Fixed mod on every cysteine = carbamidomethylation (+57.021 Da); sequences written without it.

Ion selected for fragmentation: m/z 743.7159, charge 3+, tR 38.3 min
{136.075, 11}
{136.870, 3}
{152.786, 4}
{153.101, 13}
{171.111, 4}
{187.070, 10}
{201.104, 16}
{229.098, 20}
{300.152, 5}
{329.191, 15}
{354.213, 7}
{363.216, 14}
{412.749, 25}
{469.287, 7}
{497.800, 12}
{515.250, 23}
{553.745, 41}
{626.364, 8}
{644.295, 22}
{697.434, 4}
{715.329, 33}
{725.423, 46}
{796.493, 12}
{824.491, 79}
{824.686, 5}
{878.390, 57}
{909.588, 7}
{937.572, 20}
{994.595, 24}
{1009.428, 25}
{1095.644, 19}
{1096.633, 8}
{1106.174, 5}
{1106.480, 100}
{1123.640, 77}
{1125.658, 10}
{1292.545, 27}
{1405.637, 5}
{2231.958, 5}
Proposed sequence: RPGTITVVIGEPMYAEGEGPR [confident]
Mods: none; Error: -0.0 ppm; Cleavages seen: 12 of 20; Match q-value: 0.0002; Measured neutral mass: 2228.126 Da; Order not shown by the fragments: R1-T6, G17-E18, G19-R21
Fragment assignments: 136.075 imm. Y | 171.111 internal IG | 187.070 internal GE | 201.104 internal PM-CO | 229.098 internal PM | 300.152 internal IGE | 329.191 y3 | 354.213 b7-H2O++ | 363.216 b7++ | 412.749 b8++ | 469.287 b9++ | 497.800 b10++ | 515.250 y5 | 553.745 y10++ | 626.364 b6 | 644.295 y6 | 715.329 y7 | 725.423 b7 | 796.493 a8 | 824.491 b8 | 878.390 y8 | 937.572 b9 | 994.595 b10 | 1009.428 y9 | 1095.644 a11 | 1106.480 y10 | 1123.640 b11 | 1292.545 y12 | 1405.637 y13

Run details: Proteolysis was carried out with trypsin. Data were collected with HCD fragmentation on Orbitrap Exploris 480.